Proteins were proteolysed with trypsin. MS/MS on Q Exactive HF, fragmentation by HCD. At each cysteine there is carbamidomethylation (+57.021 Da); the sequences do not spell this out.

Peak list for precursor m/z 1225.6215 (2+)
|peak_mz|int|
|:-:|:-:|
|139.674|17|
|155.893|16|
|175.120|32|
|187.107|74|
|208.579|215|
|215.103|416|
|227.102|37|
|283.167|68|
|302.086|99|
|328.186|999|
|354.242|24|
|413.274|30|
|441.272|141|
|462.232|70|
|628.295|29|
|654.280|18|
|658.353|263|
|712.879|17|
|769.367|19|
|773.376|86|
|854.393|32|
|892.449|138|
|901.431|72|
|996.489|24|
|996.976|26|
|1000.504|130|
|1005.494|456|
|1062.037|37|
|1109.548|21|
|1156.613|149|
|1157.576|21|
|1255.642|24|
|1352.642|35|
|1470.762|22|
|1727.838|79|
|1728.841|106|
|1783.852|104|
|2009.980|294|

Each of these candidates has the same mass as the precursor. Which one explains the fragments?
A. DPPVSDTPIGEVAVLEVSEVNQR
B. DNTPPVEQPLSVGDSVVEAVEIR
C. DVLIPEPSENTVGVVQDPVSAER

C = DVLIPEPSENTVGVVQDPVSAER. The b and y ions that match come to 1 for A, 1 for B and 17 for C.

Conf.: 99%
Fragment annotation: 175.120 y1; 462.232 y4; 658.353 y6; 773.376 y7; 901.431 y8; 1000.504 y9; 1156.613 y11; 1255.642 y12; 1470.762 y14; 1783.852 y17; 892.449 y17²⁺; 2009.980 y19; 1005.494 y19²⁺; 1062.037 y20²⁺; 215.103 b2; 328.186 b3; 441.272 b4; 996.489 y19-H2O²⁺; 996.976 y19-NH3²⁺; 187.107 a2; 413.274 a4; 227.102 int(PE); 628.295 int(PSENTV)